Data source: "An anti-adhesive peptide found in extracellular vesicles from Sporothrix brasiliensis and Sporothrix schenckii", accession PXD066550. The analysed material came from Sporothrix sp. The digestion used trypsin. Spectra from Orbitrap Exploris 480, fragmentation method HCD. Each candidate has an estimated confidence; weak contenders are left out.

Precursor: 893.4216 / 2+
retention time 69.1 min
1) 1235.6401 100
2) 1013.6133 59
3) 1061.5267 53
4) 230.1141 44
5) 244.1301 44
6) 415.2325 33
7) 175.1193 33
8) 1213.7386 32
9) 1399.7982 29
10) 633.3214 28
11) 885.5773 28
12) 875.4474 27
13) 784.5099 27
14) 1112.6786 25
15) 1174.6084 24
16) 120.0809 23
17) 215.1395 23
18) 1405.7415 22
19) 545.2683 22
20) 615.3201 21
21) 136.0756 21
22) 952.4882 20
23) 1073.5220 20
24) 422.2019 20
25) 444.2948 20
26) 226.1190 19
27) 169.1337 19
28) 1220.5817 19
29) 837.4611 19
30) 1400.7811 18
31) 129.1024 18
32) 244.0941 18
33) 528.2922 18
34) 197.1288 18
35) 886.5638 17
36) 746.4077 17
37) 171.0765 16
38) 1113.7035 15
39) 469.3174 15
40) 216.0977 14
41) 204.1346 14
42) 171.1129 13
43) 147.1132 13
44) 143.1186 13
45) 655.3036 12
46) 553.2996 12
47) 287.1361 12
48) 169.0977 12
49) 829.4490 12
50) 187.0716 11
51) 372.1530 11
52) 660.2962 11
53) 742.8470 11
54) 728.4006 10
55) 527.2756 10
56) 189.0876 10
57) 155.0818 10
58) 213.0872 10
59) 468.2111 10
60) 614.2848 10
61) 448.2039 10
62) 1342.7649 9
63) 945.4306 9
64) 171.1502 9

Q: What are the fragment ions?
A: 175.1193 [y1] | 528.2922 [y4] | 615.3201 [y5] | 728.4006 [y6] | 829.4490 [y7] | 415.2325 [y7^2] | 1073.5220 [y9] | 1220.5817 [y10] | 189.0876 [b2] | 171.0765 [b2-18] | 120.0809 [immonium F] | 136.0756 [immonium Y]

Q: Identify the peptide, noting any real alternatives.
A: STVDYFDETLSPQQR
Posterior probability: 0.99
Lower-ranked matches: -
Probably co-isolated: VASGAGETVQTGALVGVIR, charge 2, m/z 893.00; its peaks: 171.1129 [b2] | 444.2948 [y4] | 1013.6133 [y10] | 1112.6786 [y11] | 1342.7649 [y13] | 1399.7982 [y14]